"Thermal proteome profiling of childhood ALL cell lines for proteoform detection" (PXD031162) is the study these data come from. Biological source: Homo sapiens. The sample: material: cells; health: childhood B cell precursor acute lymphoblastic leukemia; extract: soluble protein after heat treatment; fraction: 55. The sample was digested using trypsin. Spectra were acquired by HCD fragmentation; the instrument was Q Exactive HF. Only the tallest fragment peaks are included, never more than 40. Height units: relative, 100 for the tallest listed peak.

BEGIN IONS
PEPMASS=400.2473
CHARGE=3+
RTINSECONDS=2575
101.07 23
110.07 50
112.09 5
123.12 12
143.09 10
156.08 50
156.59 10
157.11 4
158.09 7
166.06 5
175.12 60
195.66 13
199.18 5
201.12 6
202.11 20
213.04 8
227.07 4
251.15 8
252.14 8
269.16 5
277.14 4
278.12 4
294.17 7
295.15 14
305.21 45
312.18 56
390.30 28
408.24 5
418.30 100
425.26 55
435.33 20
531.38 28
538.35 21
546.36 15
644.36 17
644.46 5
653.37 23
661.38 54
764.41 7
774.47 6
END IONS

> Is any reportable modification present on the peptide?
Yes, this peptide carries a TMTpro tag on the N-terminus.

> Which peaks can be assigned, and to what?
175.12 [y1 +R], 312.18 [y2 +H], 156.59 [y2^2], 425.26 [y3 +I], 538.35 [y4 +L], 653.37 [y5 +D], 418.30 [b1 +(tmtpro)-L], 546.36 [b2 +Q], 661.38 [b3 +D], 774.47 [b4 +L], 157.11 [y1-18], 158.09 [y1-17], 294.17 [y2-18], 295.15 [y2-17], 408.24 [y3-17], 764.41 [y6-17], 644.36 [b3-17], 390.30 [a1], 251.15 [internal IH], 101.07 [imm Q], 110.07 [imm H], 112.09 [imm R-17], 305.21 [intact tag]

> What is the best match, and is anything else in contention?
(tmtpro)-LQDLIHR (high, 85%); or (tmtpro)-LQDLLHR (very low, 15%)
I/L variants: identical fragment masses.

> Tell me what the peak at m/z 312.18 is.
What appears at m/z 312.18 is y2, namely the last 2 residues (HR), charge 1+.